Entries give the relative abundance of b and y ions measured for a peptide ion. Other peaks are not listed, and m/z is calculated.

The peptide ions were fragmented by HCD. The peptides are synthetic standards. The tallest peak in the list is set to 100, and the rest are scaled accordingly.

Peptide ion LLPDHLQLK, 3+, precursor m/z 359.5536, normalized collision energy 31
147.113  19 y(1) | 227.175  12 b(2) | 251.173  1 y(4) 2+ |
260.197  6 y(2) | 377.216  10 y(6) 2+ | 388.255  5 y(3) |
425.743  100 y(7) 2+ | 482.285  7 y(8) 2+ | 501.340  16 y(4) |
638.398  15 y(5) | 753.425  18 y(6) | 850.478  2 y(7)

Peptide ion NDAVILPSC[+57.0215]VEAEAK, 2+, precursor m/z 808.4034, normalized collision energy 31
147.113  8 y(1) | 218.150  3 y(2) | 230.077  54 b(2) |
301.114  100 b(3) | 400.183  64 b(4) | 418.230  8 y(4) |
447.205  10 y(8) 2+ | 513.267  35 b(5) | 547.272  12 y(5) |
646.341  3 y(6) | 658.350  6 y(12) 2+ | 751.382  1 y(14) 2+ |
806.371  5 y(7) | 970.466  1 b(9) | 990.456  70 y(9) |
1103.540  26 y(10) | 1216.624  19 y(11) | 1315.693  5 y(12) |
1469.694  3 b(14)

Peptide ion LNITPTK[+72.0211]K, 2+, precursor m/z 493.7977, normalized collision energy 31
147.113  13 y(1) | 228.134  100 b(2) | 273.168  5 y(4) 2+ |
323.692  3 y(5) 2+ | 341.218  12 b(3) | 347.229  18 y(2) |
420.745  1 b(7) 2+ | 442.266  7 b(4) | 448.277  10 y(3) |
545.329  100 y(4) | 646.377  65 y(5) | 759.461  43 y(6) |
873.504  16 y(7)

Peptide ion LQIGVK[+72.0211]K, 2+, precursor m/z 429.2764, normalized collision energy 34
147.113  23 y(1) | 242.150  53 b(2) | 252.163  1 y(4) 2+ |
308.705  1 y(5) 2+ | 347.229  100 y(2) | 355.234  1 b(3) |
412.255  2 b(4) | 446.297  21 y(3) | 503.319  65 y(4) |
616.403  69 y(5) | 744.461  5 y(6)

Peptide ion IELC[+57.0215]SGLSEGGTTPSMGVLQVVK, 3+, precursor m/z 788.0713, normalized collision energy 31
147.113  29 y(1) | 173.128  19 y(3) 2+ | 243.134  66 b(2) |
246.181  9 y(2) | 345.250  5 y(3) | 473.308  17 y(4) |
516.249  7 b(4) | 529.307  40 y(10) 2+ | 579.831  1 y(11) 2+ |
586.392  18 y(5) | 660.302  17 b(6) | 685.461  9 y(6) |
687.376  4 y(14) 2+ | 742.482  33 y(7) | 773.386  7 b(7) |
873.523  15 y(8) | 960.555  21 y(9) | 989.461  6 b(9) |
1057.607  100 y(10) | 1158.655  2 y(11) | 1204.551  1 b(12) |
1259.703  1 y(12) | 1316.724  3 y(13) | 1373.746  3 y(14)

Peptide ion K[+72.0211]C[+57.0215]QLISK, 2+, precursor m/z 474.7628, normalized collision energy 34
147.113  100 y(1) | 234.145  84 y(2) | 347.229  39 y(3) |
401.710  13 b(6) 2+ | 460.313  16 y(4) | 489.213  17 b(3) |
588.372  18 y(5)

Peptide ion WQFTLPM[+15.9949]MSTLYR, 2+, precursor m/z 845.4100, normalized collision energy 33
175.119  18 y(1) | 315.145  90 b(2) | 338.182  7 y(2) |
451.266  5 y(3) | 462.214  13 b(3) | 507.741  19 y(8) 2+ |
552.314  5 y(4) | 563.261  7 b(4) | 564.283  3 y(9) 2+ |
639.346  7 y(5) | 676.345  2 b(5) | 770.387  13 y(6) |
917.422  5 y(7) | 1014.475  100 y(8) | 1127.559  15 y(9) |
1228.606  20 y(10) | 1375.675  33 y(11) | 1503.733  1 y(12)

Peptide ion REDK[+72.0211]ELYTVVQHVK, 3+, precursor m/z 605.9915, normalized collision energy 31
147.113  57 y(1) | 246.181  14 y(2) | 286.151  5 b(2) |
301.151  11 b(4) 2+ | 355.221  8 y(6) 2+ | 365.672  26 b(5) 2+ |
383.240  30 y(3) | 401.178  16 b(3) | 405.745  12 y(7) 2+ |
422.214  8 b(6) 2+ | 487.277  7 y(8) 2+ | 503.746  4 b(7) 2+ |
511.299  18 y(4) | 543.819  4 y(9) 2+ | 554.269  26 b(8) 2+ |
601.294  23 b(4) | 603.804  1 b(9) 2+ | 610.367  64 y(5) |
653.338  1 b(10) 2+ | 709.436  27 y(6) | 717.367  1 b(11) 2+ |
730.337  100 b(5) | 810.483  57 y(7) | 830.433  6 y(13) 2+ |
835.431  2 b(13) 2+ | 843.421  96 b(6) | 973.547  28 y(8) |
1006.484  11 b(7) | 1086.631  3 y(9) | 1107.532  9 b(8) |
1206.600  7 b(9) | 1305.668  1 b(10) | 1433.727  1 b(11)

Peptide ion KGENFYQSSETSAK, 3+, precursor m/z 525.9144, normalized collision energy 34
147.113  39 y(1) | 186.124  4 b(2) | 218.150  100 y(2) |
305.182  9 y(3) | 315.166  14 b(3) | 406.230  6 y(4) |
521.235  11 b(9) 2+ | 535.272  14 y(5) | 585.757  11 b(10) 2+ |
724.320  7 y(13) 2+

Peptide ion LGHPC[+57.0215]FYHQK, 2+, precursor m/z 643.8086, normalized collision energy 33
275.171  12 y(2) | 308.172  75 b(3) | 412.230  19 y(3) |
490.226  12 y(7) 2+ | 558.756  22 y(8) 2+ | 979.445  100 y(7)

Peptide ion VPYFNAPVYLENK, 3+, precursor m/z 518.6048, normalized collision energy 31
131.081  5 y(2) 2+ | 147.113  26 y(1) | 197.128  38 b(2) |
261.156  45 y(2) | 333.676  7 y(5) 2+ | 360.192  28 b(3) |
383.211  7 y(6) 2+ | 390.198  20 y(3) | 431.737  30 y(7) 2+ |
467.256  3 y(8) 2+ | 503.282  31 y(4) | 507.260  11 b(4) |
621.303  28 b(5) | 666.346  86 y(5) | 692.340  100 b(6) |
765.414  25 y(6) | 789.393  19 b(7) | 862.467  17 y(7) |
888.461  25 b(8) | 933.504  2 y(8) | 1194.615  3 y(10)

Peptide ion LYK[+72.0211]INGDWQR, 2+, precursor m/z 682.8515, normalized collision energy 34
175.119  22 y(1) | 277.155  8 b(2) | 303.178  5 y(2) |
477.271  44 b(3) | 489.257  33 y(3) | 544.778  3 y(8) 2+ |
604.284  4 y(4) | 661.305  22 y(5) | 775.348  92 y(6) |
888.432  100 y(7) | 1088.548  64 y(8) | 1251.612  8 y(9)

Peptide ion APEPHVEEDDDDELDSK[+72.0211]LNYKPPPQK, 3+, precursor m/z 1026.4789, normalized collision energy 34
147.113  5 y(1) | 169.097  5 b(2) | 275.171  3 y(2) |
298.140  5 b(3) | 372.224  20 y(3) | 469.277  35 y(4) |
532.251  5 b(5) | 566.330  100 y(5) | 631.320  9 b(6) |
642.869  3 y(10) 2+ | 675.260  5 b(12) 2+ | 686.385  5 y(11) 2+ |
694.425  11 y(6) | 739.781  5 b(13) 2+ | 743.899  2 y(12) 2+ |
760.362  3 b(7) | 853.837  5 b(15) 2+ | 857.488  6 y(7) |
889.405  3 b(8) | 971.531  23 y(8) | 997.411  3 b(17) 2+ |
1004.432  6 b(9) | 1084.615  14 y(9) | 1110.974  2 b(19) 2+ |
1119.459  4 b(10) | 1234.486  4 b(11) | 1256.554  2 b(21) 2+ |
1284.731  4 y(10) | 1349.513  7 b(12) | 1371.763  5 y(11) |
1478.555  10 b(13) | 1486.790  3 y(12) | 1591.639  4 b(14) |
1706.666  6 b(15) | 1793.698  6 b(16)

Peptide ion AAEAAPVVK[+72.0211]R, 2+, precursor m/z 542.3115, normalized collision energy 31
143.081  35 b(2) | 175.119  40 y(1) | 272.124  57 b(3) |
335.716  13 y(5) 2+ | 343.161  24 b(4) | 371.235  2 y(6) 2+ |
375.235  6 y(2) | 414.198  13 b(5) | 471.274  6 y(8) 2+ |
474.303  7 y(3) | 511.251  7 b(6) | 573.372  5 y(4) |
670.425  100 y(5) | 741.462  26 y(6) | 812.499  20 y(7) |
909.504  1 b(9) | 941.541  5 y(8)